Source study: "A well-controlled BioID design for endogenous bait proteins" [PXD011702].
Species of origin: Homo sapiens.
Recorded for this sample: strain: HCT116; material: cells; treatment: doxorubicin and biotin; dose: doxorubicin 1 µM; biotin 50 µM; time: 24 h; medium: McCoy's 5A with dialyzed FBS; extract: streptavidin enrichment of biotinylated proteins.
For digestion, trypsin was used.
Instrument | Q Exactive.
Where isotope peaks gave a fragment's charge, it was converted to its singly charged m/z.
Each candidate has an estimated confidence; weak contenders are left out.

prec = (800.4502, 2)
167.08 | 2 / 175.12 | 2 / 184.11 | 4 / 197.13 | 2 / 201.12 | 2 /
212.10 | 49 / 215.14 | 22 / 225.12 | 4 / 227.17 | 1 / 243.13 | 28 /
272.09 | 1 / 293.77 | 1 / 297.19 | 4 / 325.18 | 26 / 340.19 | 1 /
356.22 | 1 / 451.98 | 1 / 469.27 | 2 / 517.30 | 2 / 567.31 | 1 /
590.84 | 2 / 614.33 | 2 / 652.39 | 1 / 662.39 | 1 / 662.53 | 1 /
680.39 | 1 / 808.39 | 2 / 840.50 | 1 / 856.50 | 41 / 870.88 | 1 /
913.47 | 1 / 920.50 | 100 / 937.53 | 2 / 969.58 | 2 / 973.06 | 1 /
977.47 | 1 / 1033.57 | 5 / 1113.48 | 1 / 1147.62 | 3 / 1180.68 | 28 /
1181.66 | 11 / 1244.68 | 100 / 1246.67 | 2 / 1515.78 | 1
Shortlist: {"ELIPNIPFQM[Oxidation]LLR": 0.99}
Mods: oxidation on M10; Calculated monoisotopic mass: 1598.8854 Da; Mass error: +0.3 ppm; Cleavages seen: 6 of 12; Species: Homo sapiens; Order not shown by the fragments: E1-L2, P7-L12
Peaks accounted for: y(1) at 175.12, int PN-CO at 184.11, int PN at 212.10, a(2) at 215.14, b(2)-H2O at 225.12, int LI at 227.17, b(2) at 243.13, int IPN at 325.18, b(3) at 356.22, y(8)++ at 517.30, b(5) at 567.31, y(10)-NH3++ at 614.33, b(6)-H2O at 662.39, b(6) at 680.39, y(7)-CH4SO at 856.50, y(7) at 920.50, y(8)-CH4SO at 969.58, y(8) at 1033.57, y(9) at 1147.62, y(10)-CH4SO at 1180.68, y(10) at 1244.68